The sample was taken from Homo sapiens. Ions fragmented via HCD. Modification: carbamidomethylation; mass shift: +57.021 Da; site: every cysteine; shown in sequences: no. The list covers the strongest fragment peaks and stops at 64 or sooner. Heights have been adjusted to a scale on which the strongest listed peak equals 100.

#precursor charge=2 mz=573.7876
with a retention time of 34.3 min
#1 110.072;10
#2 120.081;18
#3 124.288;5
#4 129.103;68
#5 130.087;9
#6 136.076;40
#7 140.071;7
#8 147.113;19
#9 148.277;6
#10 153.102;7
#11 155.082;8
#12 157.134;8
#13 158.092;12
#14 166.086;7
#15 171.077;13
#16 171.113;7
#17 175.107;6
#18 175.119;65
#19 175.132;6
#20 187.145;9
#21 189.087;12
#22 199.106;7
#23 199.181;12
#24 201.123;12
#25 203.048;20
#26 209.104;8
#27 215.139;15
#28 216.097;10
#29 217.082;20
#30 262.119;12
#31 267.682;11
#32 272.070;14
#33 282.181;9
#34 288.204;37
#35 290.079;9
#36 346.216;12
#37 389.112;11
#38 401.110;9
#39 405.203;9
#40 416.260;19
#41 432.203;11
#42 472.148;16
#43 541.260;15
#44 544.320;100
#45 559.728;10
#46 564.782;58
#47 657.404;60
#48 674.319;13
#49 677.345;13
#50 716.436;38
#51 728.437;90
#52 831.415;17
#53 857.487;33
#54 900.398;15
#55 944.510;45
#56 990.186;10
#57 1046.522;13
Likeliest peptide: [Acetyl]-CSEAIQQLR [90%]
Mass error: +9.4 ppm
Intensity explained: 53%
Protein's organism: Homo sapiens
Measured neutral mass: 1145.561 Da
Marked peaks:
544.320  y4
728.437  y6
175.119  y1
657.404  y5
564.782  precursor-18^2
944.510  y8
288.204  y2
857.487  y7
217.082  internal SE
203.048  b1
416.260  y3
472.148  b4-18
272.070  b2-18
158.092  y1-17
189.087  internal SE-28
401.110  b3-18
290.079  b2